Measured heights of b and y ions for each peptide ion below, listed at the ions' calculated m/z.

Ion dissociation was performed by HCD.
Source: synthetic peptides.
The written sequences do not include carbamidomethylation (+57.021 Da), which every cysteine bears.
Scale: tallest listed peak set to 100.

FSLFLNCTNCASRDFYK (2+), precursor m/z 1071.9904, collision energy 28
147.113	25 "y1"
235.108	13 "b2"
310.176	39 "y2"
348.192	58 "b3"
457.245	38 "y3"
495.260	35 "b4"
728.373	14 "y5"
768.322	23 "y12++"
815.405	16 "y6"
824.864	41 "y13++"
886.442	19 "y7"
898.398	64 "y14++"
954.940	37 "y15++"
998.456	19 "y16++"
998.938	45 "b16++"
1046.472	19 "y8"
1160.515	37 "y9"
1261.563	37 "y10"
1421.594	48 "y11"
1535.637	100 "y12"
1648.721	47 "y13"
1686.736	29 "b14"
1795.789	16 "y14"
1833.805	20 "b15"

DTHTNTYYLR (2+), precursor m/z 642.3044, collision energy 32
175.119	42 "y1"
288.203	6 "y2"
354.141	18 "b3"
455.188	8 "b4"
534.267	41 "y8++"
584.791	10 "y9++"
614.330	12 "y4"
715.377	22 "y5"
829.420	52 "y6"
930.468	100 "y7"
1067.527	8 "y8"

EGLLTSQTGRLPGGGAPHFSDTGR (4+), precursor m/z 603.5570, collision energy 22
175.119	1 "y1"
187.071	4 "b2"
300.155	6 "b3"
333.188	1 "y3"
413.239	2 "b4"
419.199	6 "y13+++"
458.717	1 "y8++"
508.927	1 "y15+++"
514.287	2 "b5"
522.278	1 "b10++"
527.934	6 "y16+++"
551.257	1 "y11++"
561.617	7 "y17+++"
577.304	1 "b18+++"
578.820	1 "b11++"
579.768	3 "y12++"
601.319	1 "b6"
604.303	100 "y18+++"
628.294	24 "y13++"
633.314	36 "y19+++"
666.996	51 "y20+++"
682.315	1 "y6"
684.836	1 "y14++"
704.691	22 "y21+++"
742.386	2 "y22+++"
761.393	2 "y23+++"
916.427	1 "y8"

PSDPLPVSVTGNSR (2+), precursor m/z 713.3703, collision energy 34
175.119	6 "y1"
185.092	9 "b2"
262.151	1 "y2"
300.119	63 "b3"
376.194	1 "y3"
397.172	20 "b4"
433.215	4 "y4"
458.746	18 "y9++"
510.256	26 "b5"
515.288	1 "y10++"
534.263	8 "y5"
563.814	4 "y11++"
607.309	1 "b6"
621.328	2 "y12++"
633.331	6 "y6"
706.377	3 "b7"
720.363	21 "y7"
819.432	6 "y8"
892.477	1 "b9"
916.485	100 "y9"
1029.569	5 "y10"
1126.621	26 "y11"
1241.648	4 "y12"
1328.680	3 "y13"

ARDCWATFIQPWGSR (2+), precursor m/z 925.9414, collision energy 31
175.119	71 "y1"
228.146	22 "b2"
319.172	13 "y3"
343.172	69 "b3"
602.305	88 "y5"
730.363	42 "y6"
795.370	13 "b13++"
843.447	32 "y7"
990.516	28 "y8"
1008.436	22 "b8"
1091.563	49 "y9"
1121.520	36 "b9"
1162.600	47 "y10"
1249.578	100 "b10"
1348.680	20 "y11"
1508.710	37 "y12"
1623.737	30 "y13"

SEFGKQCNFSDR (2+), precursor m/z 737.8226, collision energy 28
175.119	19 "y1"
217.082	21 "b2"
290.146	3 "y2"
364.150	7 "b3"
377.178	9 "y3"
421.172	6 "b4"
524.246	7 "y4"
527.740	13 "y8++"
549.267	6 "b5"
556.251	33 "y9++"
629.785	100 "y10++"
638.289	10 "y5"
677.325	11 "b6"
694.307	7 "y11++"
798.320	30 "y6"
837.356	3 "b7"
926.378	54 "y7"
951.399	2 "b8"
1054.474	7 "y8"
1098.467	2 "b9"
1111.495	19 "y9"
1258.563	8 "y10"
1300.526	8 "b11"

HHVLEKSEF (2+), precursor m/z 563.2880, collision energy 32
166.086	20 "y1"
275.125	100 "b2"
374.194	24 "b3"
416.227	18 "b7++"
480.749	31 "b8++"
487.278	17 "b4"
494.759	58 "y8++"
510.256	22 "y4"
616.320	36 "b5"
744.415	17 "b6"
752.383	24 "y6"
851.451	39 "y7"
988.510	22 "y8"